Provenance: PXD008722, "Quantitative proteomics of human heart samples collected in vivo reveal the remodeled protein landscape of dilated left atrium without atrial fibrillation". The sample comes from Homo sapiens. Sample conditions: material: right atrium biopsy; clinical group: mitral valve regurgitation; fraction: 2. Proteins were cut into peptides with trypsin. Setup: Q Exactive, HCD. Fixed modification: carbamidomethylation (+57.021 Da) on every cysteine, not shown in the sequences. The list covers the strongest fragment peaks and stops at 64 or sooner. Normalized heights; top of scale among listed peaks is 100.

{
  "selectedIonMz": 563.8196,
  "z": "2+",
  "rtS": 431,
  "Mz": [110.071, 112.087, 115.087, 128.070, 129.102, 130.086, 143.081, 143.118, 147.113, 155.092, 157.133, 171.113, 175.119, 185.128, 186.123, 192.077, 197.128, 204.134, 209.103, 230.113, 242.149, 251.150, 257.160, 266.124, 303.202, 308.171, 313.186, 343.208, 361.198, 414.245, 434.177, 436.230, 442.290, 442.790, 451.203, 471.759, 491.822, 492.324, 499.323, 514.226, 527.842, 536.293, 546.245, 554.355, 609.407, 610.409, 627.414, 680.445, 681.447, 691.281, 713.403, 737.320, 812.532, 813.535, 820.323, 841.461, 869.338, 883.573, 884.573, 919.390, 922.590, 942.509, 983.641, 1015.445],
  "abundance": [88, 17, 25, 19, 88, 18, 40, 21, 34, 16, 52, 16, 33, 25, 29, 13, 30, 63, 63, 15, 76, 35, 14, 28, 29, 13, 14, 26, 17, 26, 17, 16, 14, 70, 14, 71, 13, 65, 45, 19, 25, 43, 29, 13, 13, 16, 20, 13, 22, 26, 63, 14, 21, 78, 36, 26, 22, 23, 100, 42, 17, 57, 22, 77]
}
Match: AITQGNKAPAR
Est. probability: 99%
Modifications: none | Formula: C47H83N17O15 | Share of listed intensity explained: 16% | Cleavages seen: 5 of 10 | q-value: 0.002 | Protein: Myosin-binding protein C, cardiac-type (MYBPC3, Q14896) | Species: Homo sapiens | Stretches of unproven order: A1-I2, Q4-K7, P9-A10
Peak identities:
  175.119 y1 +R
  343.208 y3 +PA
  414.245 y4 +A
  841.461 y8
  942.509 y9 +T
  471.759 y9^2
  185.128 b2 +AI
  157.133 a2
  112.087 immonium R-NH3